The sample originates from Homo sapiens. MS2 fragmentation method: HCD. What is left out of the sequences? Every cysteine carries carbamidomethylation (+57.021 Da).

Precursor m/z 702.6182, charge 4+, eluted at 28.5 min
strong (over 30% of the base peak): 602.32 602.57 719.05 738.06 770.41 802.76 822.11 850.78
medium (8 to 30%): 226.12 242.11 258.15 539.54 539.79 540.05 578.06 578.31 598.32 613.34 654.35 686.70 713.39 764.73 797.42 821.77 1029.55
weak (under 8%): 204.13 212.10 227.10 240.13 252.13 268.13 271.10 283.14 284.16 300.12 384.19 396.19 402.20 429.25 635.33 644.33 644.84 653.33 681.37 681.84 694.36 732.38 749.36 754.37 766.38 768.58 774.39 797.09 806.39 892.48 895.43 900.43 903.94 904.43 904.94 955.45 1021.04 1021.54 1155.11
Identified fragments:
y6 613.34
y20^3 654.35
y21^2 +P 1029.55
y21^3 686.70
y22^3 +P 719.05
y23^3 +G 738.06
y24^2 +P 1155.11
y24^3 770.41
y25^3 +P 802.76
y26^3 +G 821.77
y27^3 +S 850.78
b3 +SGI 258.15
b5 +SG 402.20
b8 +PPG 653.33
b24^3 732.38
y21-NH3^2 1021.04
b3-H2O 240.13
b5-H2O 384.19
internal GPA 226.12
internal SGP 242.11
internal GPP 252.13
internal QGP 283.14
y26^3 isotope 822.11
y21-NH3^2 isotope 1021.54
Peptide call: SGISGPPGPPGPAGKEGLRGPRGDQGPVGR
Posterior probability: 90%
Mods: none | Chemical formula: C119H195N41O38 | Error: -5.3 ppm | Share of listed intensity explained: 52% | From protein: Collagen alpha-2(I) chain (COL1A2, P08123) | Protein's organism: Homo sapiens | Observed mass: 2806.444 Da | Residues whose order the peaks leave open: S1-I3, G11-D24, Q25-R30